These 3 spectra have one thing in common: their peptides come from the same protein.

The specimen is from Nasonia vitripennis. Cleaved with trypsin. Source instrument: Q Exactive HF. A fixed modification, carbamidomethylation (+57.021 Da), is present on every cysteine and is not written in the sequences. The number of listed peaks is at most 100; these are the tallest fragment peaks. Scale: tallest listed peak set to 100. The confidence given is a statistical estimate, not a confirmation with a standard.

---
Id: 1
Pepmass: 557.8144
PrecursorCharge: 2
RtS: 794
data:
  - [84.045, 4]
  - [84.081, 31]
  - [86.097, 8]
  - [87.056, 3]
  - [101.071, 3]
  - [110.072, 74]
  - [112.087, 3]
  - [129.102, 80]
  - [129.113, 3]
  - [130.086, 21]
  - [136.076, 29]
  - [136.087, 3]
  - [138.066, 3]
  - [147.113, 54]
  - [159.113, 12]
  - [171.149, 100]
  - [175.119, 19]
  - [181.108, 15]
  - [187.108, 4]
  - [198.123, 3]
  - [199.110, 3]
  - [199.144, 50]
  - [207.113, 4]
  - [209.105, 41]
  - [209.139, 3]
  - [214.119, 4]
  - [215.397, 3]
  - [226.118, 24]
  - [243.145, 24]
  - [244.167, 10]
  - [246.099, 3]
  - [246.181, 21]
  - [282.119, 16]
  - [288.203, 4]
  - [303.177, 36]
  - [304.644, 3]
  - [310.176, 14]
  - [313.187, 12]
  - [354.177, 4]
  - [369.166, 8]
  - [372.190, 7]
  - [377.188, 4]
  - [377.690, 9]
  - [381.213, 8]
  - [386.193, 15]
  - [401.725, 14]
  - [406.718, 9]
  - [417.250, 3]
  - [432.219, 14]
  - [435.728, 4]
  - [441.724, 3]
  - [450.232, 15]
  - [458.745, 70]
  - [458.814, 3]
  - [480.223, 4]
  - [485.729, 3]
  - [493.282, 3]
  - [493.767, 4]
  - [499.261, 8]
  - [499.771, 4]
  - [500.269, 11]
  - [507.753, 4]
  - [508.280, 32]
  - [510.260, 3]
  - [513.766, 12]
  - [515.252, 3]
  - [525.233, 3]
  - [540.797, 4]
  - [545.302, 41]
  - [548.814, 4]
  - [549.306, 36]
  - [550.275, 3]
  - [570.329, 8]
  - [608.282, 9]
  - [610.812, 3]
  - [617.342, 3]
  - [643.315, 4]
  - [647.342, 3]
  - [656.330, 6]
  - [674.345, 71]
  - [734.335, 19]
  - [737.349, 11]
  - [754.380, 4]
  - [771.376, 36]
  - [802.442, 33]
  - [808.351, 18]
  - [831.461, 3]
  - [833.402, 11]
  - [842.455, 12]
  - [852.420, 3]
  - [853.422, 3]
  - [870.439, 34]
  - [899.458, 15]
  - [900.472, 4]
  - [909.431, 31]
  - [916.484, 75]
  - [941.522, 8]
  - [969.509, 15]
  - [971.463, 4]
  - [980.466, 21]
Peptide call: VVNKELEQR
Confidence: 99%
Also possible: -
Peak assignments: imm(E-H2O) at 84.045 | imm(K-NH3) at 84.081 | imm(L/I) at 86.097 | imm(N) at 87.056 | imm(Q) at 101.071 | imm(R-NH3) at 112.087 | imm(R) at 129.113 | a(2) at 171.149 | y(1) at 175.119 | b(2) at 199.144 | internal-VN at 214.119 | internal-NK at 243.145 | y(2) at 303.177 | b(3) at 313.187 | internal-NKE-H2O at 354.177 | internal-NKE at 372.190 | y(6)²⁺ at 401.725 | y(3) at 432.219 | y(7)-NH3²⁺ at 450.232 | y(7)²⁺ at 458.745 | y(8)-NH3²⁺ at 499.771 | internal-KELE at 500.269 | y(8)²⁺ at 508.280 | y(4) at 545.302 | p-H2O²⁺ at 548.814 | p-NH3²⁺ at 549.306 | b(5) at 570.329 | y(5)-H2O at 656.330 | y(5) at 674.345 | y(6) at 802.442 | y(7)-NH3 at 899.458 | y(7) at 916.484

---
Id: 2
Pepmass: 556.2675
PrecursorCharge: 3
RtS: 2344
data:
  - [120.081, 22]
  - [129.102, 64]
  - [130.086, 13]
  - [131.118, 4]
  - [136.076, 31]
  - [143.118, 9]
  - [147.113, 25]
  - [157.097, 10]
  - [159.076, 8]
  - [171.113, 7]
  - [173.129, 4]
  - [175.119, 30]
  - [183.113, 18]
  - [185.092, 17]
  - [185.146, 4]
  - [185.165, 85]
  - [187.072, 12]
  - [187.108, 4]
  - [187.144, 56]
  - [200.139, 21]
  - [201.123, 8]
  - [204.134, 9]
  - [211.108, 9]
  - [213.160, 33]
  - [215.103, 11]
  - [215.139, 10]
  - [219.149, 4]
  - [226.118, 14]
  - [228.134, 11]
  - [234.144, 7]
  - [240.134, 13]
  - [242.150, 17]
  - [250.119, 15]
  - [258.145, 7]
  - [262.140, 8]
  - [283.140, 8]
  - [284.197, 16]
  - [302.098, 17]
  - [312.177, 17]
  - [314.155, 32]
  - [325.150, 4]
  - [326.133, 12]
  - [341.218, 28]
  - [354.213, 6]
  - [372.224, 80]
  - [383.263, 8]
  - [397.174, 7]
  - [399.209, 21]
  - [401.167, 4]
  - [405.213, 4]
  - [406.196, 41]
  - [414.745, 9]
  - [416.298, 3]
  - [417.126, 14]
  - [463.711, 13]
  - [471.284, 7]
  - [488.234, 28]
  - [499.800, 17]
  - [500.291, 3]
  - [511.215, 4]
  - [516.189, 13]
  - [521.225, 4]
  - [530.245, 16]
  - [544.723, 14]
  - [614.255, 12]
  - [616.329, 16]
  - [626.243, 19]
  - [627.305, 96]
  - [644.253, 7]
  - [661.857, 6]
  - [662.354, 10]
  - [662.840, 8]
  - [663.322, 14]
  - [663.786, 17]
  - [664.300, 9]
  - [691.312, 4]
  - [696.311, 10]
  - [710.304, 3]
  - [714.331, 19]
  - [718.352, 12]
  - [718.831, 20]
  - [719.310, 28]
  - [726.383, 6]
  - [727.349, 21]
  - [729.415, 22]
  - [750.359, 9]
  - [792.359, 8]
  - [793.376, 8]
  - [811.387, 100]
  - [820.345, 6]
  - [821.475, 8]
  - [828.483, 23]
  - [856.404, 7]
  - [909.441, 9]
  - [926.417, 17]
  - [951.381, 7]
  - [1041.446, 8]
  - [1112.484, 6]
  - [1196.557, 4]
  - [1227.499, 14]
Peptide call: VLQVDADDPSPMSHR
Confidence: 99%
Also possible: -
Peak assignments: y(1) at 175.119 | a(2) at 185.165 | b(2) at 213.160 | internal-DAD at 302.098 | y(2) at 312.177 | y(5)²⁺ at 314.155 | b(3) at 341.218 | internal-DPSP at 397.174 | y(3) at 399.209 | internal-VDAD at 401.167 | y(7)²⁺ at 406.196 | internal-DADD at 417.126 | y(8)²⁺ at 463.711 | y(9)²⁺ at 521.225 | y(4) at 530.245 | y(11)²⁺ at 614.255 | y(5) at 627.305 | y(12)²⁺ at 663.786 | y(6) at 714.331 | y(13)-NH3²⁺ at 719.310 | y(7)-H2O at 793.376 | y(7) at 811.387 | b(8) at 856.404 | y(8) at 926.417 | y(9) at 1041.446 | y(10) at 1112.484 | y(11) at 1227.499
Likely interfering peptide: LGIVLKPEDK (2+, m/z 556.34): y(1) at 147.113 | b(2) at 171.113 | y(2) at 262.140 | b(3) at 284.197 | b(4) at 383.263 | y(4) at 488.234 | y(5) at 616.329 | y(6) at 729.415 | y(7) at 828.483

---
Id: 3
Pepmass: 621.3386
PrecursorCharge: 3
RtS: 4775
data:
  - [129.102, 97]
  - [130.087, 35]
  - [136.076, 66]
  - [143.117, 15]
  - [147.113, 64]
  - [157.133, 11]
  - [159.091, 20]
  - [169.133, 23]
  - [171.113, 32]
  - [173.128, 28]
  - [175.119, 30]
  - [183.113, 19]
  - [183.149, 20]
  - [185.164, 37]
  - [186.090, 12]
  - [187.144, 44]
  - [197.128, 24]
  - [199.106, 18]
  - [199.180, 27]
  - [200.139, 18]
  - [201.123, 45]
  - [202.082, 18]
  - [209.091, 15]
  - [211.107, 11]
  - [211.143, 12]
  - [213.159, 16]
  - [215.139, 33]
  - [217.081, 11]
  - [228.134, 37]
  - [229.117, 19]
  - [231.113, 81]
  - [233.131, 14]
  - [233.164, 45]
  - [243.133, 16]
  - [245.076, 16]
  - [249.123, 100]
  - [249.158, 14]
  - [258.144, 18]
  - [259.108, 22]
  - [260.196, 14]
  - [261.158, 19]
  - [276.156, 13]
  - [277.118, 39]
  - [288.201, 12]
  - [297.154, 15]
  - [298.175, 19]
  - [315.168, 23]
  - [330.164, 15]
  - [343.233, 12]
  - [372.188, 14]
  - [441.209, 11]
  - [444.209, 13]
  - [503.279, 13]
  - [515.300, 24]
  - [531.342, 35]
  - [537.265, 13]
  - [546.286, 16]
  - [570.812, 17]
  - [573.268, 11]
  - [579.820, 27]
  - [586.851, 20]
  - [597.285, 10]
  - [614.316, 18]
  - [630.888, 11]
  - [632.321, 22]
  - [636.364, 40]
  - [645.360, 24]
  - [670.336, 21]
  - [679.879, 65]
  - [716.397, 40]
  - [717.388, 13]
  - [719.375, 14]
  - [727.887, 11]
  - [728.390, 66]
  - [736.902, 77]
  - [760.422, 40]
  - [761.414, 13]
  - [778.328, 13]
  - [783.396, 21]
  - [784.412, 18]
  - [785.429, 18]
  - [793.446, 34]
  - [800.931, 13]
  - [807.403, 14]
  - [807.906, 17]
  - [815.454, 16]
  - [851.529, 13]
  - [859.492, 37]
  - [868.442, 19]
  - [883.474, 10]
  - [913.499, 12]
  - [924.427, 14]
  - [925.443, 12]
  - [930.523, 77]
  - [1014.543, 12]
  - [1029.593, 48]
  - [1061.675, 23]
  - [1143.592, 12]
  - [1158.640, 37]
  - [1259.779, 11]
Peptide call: EFLNSLEVAVKENIEK
Confidence: 90%
Also possible: -
Peak assignments: y(1)-H2O at 129.102 | y(1)-NH3 at 130.087 | y(1) at 147.113 | a(2) at 249.123 | y(2)-H2O at 258.144 | b(2)-H2O at 259.108 | y(2) at 276.156 | b(2) at 277.118 | internal-LNS-H2O at 297.154 | internal-LNS at 315.168 | internal-SLE at 330.164 | b(3)-H2O at 372.188 | internal-NSLE at 444.209 | y(4) at 503.279 | y(9)²⁺ at 515.300 | y(10)-H2O²⁺ at 570.812 | b(5)-H2O at 573.268 | y(10)²⁺ at 579.820 | y(5)-H2O at 614.316 | y(5) at 632.321 | y(11)²⁺ at 636.364 | y(12)²⁺ at 679.879 | y(13)-H2O²⁺ at 727.887 | y(13)²⁺ at 736.902 | y(6) at 760.422 | y(14)²⁺ at 793.446 | y(7) at 859.492 | y(8)-NH3 at 913.499 | y(8) at 930.523 | y(9) at 1029.593 | y(10) at 1158.640

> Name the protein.
Enhancer of mRNA-decapping protein 4 (A0A7M7QHE3).

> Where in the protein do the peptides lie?
VVNKELEQR (95-103), VLQVDADDPSPMSHR (152-166), EFLNSLEVAVKENIEK (741-756).

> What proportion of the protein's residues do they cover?
40 of 1078 amino acid residues (4%).